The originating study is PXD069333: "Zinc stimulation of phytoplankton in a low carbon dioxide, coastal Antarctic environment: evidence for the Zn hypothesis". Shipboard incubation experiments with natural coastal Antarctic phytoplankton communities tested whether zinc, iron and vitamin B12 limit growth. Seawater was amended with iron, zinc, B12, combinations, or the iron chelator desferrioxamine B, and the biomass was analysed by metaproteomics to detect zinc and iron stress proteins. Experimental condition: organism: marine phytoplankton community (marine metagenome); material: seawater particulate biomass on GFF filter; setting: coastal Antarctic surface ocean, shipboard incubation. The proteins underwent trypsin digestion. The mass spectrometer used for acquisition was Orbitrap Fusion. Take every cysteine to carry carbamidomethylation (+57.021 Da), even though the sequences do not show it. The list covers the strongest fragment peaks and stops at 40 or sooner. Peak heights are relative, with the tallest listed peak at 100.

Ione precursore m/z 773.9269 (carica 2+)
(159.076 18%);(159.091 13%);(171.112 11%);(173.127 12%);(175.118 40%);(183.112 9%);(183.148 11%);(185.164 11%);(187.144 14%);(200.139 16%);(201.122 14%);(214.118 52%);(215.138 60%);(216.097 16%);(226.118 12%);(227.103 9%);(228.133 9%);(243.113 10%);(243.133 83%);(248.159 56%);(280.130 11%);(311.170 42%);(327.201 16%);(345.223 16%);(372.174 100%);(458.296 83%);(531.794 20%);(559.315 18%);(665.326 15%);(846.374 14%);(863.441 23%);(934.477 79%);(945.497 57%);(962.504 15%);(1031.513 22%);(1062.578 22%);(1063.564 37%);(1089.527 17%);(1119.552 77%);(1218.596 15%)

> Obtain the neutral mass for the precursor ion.
1545.839 Da, obtained as 2 × (m/z − 1.00728).

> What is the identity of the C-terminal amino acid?
Lysine, written K.

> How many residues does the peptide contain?
The peptide has 13 residues.

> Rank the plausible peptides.
1. IEELKAEFEPLTK: highly likely

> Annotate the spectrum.
int. KA at 200.139, a(2) at 215.138, int. EP at 227.103, b(2) at 243.133, y(2) at 248.159, b(3) at 372.174, y(4) at 458.296, y(9)²⁺ at 531.794, y(7) at 863.441, y(8) at 934.477, y(9) at 1062.578

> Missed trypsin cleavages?
1 skipped, after K5.

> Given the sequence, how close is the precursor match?
We calculate m/z 773.9218, so the error is +6.6 ppm.

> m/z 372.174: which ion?
The peak at m/z 372.174 is b(3): the first 3 residues (IEE), charge 1+.

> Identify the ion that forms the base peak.
The peak at m/z 372.174 belongs to b(3), i.e. the first 3 residues (IEE), charge 1+.